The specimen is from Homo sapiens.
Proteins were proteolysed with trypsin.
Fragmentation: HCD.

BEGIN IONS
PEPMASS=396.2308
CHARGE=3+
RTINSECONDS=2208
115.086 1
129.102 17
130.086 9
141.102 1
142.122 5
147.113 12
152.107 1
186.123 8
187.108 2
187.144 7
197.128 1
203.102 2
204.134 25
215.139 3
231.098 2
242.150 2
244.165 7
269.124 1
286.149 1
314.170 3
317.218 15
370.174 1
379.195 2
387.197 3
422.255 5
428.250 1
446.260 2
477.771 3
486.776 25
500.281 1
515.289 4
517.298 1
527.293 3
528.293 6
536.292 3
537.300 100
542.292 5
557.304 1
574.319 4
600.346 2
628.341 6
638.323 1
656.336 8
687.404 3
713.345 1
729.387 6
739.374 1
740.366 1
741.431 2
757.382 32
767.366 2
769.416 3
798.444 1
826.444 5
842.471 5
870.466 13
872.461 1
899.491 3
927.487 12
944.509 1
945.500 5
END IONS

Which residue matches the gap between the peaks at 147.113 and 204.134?
The gap is 57.021, which matches glycine (G), residue mass 57.021.

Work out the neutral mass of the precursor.
With 1.00728 as the proton mass, (m/z − 1.00728) × 3 = 1185.671 Da.

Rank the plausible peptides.
ITERLGAELGK (prob. 99%)

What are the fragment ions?
147.113 y1 +K, 204.134 y2 +G, 317.218 y3 +L, 446.260 y4 +E, 517.298 y5 +A, 574.319 y6 +G, 687.404 y7 +L, 422.255 y8^2 +R, 486.776 y9^2 +E, 537.300 y10^2 +T, 215.139 b2 +IT, 500.281 b4 +ER, 741.431 b7 +LGA, 870.466 b8 +E, 129.102 y1-H2O, 130.086 y1-NH3, 186.123 y2-H2O, 187.108 y2-NH3, 428.250 y4-H2O, 477.771 y9-H2O^2, 528.293 y10-H2O^2, 197.128 b2-H2O, 187.144 a2, 842.471 a8, 203.102 internal TE-CO, 231.098 internal TE, 242.150 internal LGA, 286.149 internal ER, 314.170 internal AEL, 387.197 internal TER

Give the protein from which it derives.
Phosphoribosyl pyrophosphate synthase-associated protein 1 (PRPSAP1, Q14558), residues 26 to 36.

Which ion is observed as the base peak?
The peak at m/z 537.300 belongs to y10^2, i.e. the last 10 residues (TERLGAELGK), charge 2+.

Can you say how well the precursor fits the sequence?
With a calculated m/z of 396.2312, the error comes to -1.0 ppm.